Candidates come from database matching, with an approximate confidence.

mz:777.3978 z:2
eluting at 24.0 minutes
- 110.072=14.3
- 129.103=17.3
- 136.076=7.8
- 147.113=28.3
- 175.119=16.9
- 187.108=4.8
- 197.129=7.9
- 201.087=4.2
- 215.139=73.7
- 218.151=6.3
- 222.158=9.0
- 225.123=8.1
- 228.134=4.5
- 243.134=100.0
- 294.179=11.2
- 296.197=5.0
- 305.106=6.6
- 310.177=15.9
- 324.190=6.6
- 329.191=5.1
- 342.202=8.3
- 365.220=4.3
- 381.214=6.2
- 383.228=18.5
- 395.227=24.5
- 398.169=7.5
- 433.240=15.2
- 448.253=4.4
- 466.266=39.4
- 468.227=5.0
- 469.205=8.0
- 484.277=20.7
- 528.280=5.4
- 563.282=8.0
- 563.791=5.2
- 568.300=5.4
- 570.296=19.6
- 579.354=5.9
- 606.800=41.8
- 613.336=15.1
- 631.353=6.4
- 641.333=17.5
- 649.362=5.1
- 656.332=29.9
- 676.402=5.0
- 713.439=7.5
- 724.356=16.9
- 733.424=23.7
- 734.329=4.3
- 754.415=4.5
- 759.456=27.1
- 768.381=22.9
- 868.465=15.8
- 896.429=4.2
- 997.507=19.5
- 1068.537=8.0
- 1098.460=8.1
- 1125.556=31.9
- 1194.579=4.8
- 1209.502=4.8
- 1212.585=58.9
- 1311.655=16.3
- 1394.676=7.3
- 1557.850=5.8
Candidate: ELVSGAENLAHNTAK (confidence 99%)
Formula: C65H108N20O24; Monoisotopic mass: 1552.7845 Da; Matched intensity: 61%; Backbone bonds with an ion: 12 of 14; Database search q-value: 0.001; Residues whose order the peaks leave open: E1-L2, N12-T13
Fragment annotation: 110.072 imm. H | 129.103 y1-H2O | 147.113 y1 | 187.108 int VS | 201.087 int AE | 215.139 a2 | 218.151 y2 | 225.123 b2-H2O | 228.134 int NL | 243.134 b2 | 324.190 b3-H2O | 342.202 b3 | 433.240 y4 | 563.282 y11++ | 570.296 y5 | 606.800 y12++ | 641.333 y6 | 656.332 y13++ | 754.415 y7 | 768.381 parent-H2O++ | 868.465 y8 | 896.429 b9-NH3 | 997.507 y9 | 1068.537 y10 | 1125.556 y11 | 1194.579 y12-H2O | 1212.585 y12 | 1311.655 y13

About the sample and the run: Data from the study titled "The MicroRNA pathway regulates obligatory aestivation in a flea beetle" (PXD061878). Species of origin: Psylliodes chrysocephalus. Conditions of this sample: material: whole body, adult females (pool of 4). Proteins were proteolysed with trypsin. The instrument was Q Exactive, and the fragmentation method was HCD.